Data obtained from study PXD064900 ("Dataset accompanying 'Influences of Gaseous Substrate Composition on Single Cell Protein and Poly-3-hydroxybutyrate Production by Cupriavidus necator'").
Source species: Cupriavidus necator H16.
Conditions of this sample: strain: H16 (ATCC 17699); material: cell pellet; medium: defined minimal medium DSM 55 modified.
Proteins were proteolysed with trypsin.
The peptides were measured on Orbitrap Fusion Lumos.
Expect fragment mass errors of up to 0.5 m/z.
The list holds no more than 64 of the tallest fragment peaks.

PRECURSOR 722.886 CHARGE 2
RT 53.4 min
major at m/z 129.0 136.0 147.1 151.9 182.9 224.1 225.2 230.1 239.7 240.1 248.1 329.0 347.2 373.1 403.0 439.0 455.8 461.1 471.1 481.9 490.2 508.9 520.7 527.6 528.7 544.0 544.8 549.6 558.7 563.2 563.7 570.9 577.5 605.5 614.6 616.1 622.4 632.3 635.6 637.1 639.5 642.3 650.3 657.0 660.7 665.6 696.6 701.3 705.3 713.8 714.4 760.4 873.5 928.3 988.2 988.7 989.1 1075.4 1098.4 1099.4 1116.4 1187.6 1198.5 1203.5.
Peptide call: EKAQDLQDAVVTK
Probability correct: 0.99
Modifications: none
Formula: C61H105N17O23
Observed mass: 1443.757 Da
Annotated peaks: {"129.0": "y_1-H2O", "147.1": "y_1", "230.1": "a_2", "240.1": "b_2-H2O", "248.1": "y_2", "329.0": "b_3", "347.2": "y_3", "558.7": "y_10++", "632.3": "y_6", "713.8": "p-H2O++", "760.4": "y_7", "873.5": "y_8", "928.3": "b_8", "1098.4": "b_10", "1099.4": "b_10 M+1", "1187.6": "y_11"}